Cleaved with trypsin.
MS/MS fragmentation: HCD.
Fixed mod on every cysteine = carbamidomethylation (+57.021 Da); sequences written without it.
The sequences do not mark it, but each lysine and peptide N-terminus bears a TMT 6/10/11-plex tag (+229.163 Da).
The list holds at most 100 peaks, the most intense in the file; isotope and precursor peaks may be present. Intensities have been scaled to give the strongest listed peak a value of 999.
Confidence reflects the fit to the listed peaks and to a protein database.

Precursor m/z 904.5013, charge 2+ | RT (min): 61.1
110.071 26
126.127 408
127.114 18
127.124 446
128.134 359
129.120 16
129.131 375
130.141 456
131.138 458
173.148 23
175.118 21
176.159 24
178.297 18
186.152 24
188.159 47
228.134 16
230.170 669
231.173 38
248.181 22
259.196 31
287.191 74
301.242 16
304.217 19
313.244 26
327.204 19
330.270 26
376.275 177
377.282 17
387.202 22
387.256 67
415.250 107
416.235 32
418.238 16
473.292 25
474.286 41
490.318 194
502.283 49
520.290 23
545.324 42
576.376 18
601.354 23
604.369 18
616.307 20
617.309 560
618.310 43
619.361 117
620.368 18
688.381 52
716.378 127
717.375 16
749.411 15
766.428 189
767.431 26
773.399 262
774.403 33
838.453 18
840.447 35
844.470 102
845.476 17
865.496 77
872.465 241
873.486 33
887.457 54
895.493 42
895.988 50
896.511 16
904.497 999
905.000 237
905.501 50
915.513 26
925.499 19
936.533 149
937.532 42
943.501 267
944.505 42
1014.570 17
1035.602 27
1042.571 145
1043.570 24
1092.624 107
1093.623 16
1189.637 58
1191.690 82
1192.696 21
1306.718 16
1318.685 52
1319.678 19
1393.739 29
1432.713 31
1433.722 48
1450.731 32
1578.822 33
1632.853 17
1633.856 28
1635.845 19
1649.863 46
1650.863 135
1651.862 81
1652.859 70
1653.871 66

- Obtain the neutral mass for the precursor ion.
  1806.988 Da = 2 × (m/z − 1.00728).

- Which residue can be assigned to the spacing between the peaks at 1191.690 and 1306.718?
  The step is 115.028; aspartate (D) has residue mass 115.027 and matches it.

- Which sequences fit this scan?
  GQSDVGVAVFENK (confidence 0.99)

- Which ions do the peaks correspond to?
  126.13 [tag reporter]; 127.12 [tag reporter]; 128.13 [tag reporter]; 129.13 [tag reporter]; 130.14 [tag reporter]; 131.14 [tag reporter]; 228.13 [internal-GVA]; 230.17 [cleaved tag]; 231.17 [cleaved tag M+1]; 259.20 [a1]; 287.19 [b1]; 327.20 [internal-VGVA]; 376.28 [y1]; 377.28 [y1 M+1]; 387.26 [a2]; 415.25 [b2]; 473.29 [y2-NH3]; 474.29 [a3]; 490.32 [y2]; 502.28 [b3]; 601.35 [y3-H2O]; 617.31 [b4]; 618.31 [b4 M+1]; 619.36 [y3]; 620.37 [y3 M+1]; 688.38 [a5]; 716.38 [b5]; 717.38 [b5 M+1]; 766.43 [y4]; 767.43 [y4 M+1]; 773.40 [b6]; 774.40 [b6 M+1]; 844.47 [a7]; 845.48 [a7 M+1]; 865.50 [y5]; 872.47 [b7]; 895.49 [precursor-H2O++]; 895.99 [precursor-H2O++ M+1]; 904.50 [precursor++]; 905.00 [precursor++ M+1]; 905.50 [precursor++ M+2]; 915.51 [a8]; 925.50 [b8-H2O]; 936.53 [y6]; 937.53 [y6 M+1]; 943.50 [b8]; 944.51 [b8 M+1]; 1014.57 [a9]; 1035.60 [y7]; 1042.57 [b9]; 1043.57 [b9 M+1]; 1092.62 [y8]; 1093.62 [y8 M+1]; 1189.64 [b10]; 1191.69 [y9]; 1192.70 [y9 M+1]; 1306.72 [y10]; 1318.69 [b11]; 1319.68 [b11 M+1]; 1393.74 [y11]; 1432.71 [b12]; 1433.72 [b12 M+1]

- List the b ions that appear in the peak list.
  b1, b2, b3, b4, b5, b6, b7, b8, b9, b10, b11 and b12.

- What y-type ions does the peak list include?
  y1, y2, y3, y4, y5, y6, y7, y8, y9, y10 and y11.

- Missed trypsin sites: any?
  None.

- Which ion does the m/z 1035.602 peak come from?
  The signal at m/z 1035.602 corresponds to y7, namely the last 7 residues (VAVFENK), charge 1+.